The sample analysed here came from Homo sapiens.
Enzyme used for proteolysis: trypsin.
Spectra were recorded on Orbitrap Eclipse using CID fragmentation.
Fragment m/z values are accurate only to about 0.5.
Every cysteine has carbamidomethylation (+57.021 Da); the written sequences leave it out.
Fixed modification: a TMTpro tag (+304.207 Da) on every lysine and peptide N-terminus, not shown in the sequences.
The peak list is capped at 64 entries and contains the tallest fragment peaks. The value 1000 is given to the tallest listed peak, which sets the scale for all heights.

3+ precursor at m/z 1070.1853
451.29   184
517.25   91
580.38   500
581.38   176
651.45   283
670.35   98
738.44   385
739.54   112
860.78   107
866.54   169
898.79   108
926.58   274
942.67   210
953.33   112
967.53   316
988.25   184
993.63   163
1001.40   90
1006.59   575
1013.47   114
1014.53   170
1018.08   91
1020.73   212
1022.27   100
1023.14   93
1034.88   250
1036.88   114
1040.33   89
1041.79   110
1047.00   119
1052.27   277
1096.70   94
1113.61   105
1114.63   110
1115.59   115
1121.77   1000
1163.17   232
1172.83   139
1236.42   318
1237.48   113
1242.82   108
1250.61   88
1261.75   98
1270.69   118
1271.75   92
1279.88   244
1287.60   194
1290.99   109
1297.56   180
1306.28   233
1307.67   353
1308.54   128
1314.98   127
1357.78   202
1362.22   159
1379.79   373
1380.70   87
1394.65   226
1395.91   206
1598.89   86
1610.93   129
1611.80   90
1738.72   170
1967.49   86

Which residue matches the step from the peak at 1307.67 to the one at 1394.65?
The two peaks differ by 86.98; this matches serine (S), residue mass 87.03.

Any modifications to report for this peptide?
No, none.

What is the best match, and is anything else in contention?
NQSEEQSEASSEQLDQFTQSAEK - 99%

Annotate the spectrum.
m/z 1121.77: b(17)++
m/z 580.38: y(2)
m/z 738.44: y(4)
m/z 1379.79: b(22)++
m/z 1307.67: b(9)
m/z 1236.42: b(19)++
m/z 967.53: y(6)
m/z 651.45: y(3)
m/z 926.58: b(14)++
m/z 1306.28: b(21)-H2O++
m/z 1163.17: b(18)-H2O++
m/z 1394.65: b(10)
m/z 942.67: y(14)-H2O++
m/z 1395.91: y(22)++
m/z 1357.78: y(9)
m/z 451.29: y(1)
m/z 581.38: y(2) iso1
m/z 1738.72: b(13)
m/z 866.54: y(5)
m/z 1308.54: b(9) iso1
m/z 1314.98: b(21)++
m/z 1270.69: b(20)-H2O++
m/z 739.54: y(4) iso1
m/z 1114.63: y(7)
m/z 1242.82: y(8)
m/z 1096.70: y(7)-H2O
m/z 1598.89: y(11)

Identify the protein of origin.
Soluble lamin-associated protein of 75 kDa (FAM169A, Q9Y6X4), residues 609 to 631.

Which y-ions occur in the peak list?
y1, y2, y3, y4, y5, y6, y7, y8, y9, y11 and y22.

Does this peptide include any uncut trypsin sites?
Missed sites: 0.